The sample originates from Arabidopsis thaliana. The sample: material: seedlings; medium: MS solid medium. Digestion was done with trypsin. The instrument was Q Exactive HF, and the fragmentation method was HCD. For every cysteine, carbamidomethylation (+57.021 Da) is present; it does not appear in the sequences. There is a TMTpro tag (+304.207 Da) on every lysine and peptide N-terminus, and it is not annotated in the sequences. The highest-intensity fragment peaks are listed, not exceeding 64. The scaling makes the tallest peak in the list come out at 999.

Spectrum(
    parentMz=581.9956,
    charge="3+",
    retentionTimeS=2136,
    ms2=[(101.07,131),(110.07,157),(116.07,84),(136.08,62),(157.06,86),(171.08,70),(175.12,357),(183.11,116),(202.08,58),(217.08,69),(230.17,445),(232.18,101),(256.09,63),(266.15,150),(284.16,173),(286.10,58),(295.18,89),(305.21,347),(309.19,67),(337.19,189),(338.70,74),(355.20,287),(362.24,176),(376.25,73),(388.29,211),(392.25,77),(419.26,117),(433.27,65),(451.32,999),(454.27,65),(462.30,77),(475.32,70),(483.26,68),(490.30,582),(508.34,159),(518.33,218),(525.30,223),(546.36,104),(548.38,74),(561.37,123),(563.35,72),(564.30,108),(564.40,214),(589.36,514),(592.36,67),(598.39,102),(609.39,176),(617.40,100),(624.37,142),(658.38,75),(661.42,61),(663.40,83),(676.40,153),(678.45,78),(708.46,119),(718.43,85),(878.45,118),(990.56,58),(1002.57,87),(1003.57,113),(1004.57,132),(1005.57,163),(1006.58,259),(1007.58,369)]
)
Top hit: GQVSSDTSNLK (confident, 99%)
PTMs: only the fixed ones | Molecular formula: C61[13C]14H128N16[15N]4O26 | Calculated mass: 1742.9660 Da | Error: -0.6 ppm | Backbone bonds with an ion: 8 of 10 | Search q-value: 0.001 | Stretches of unproven order: S5-D6, T7-S8
Fragment annotation:
451.32  y1
490.30  b2
589.36  b3
305.21  intact tag
564.40  y2
362.24  b1
676.40  b4
101.07  Imm-Q
561.37  a3
878.45  b6
678.45  y3
462.30  a2
658.38  b4-18
661.42  y3-17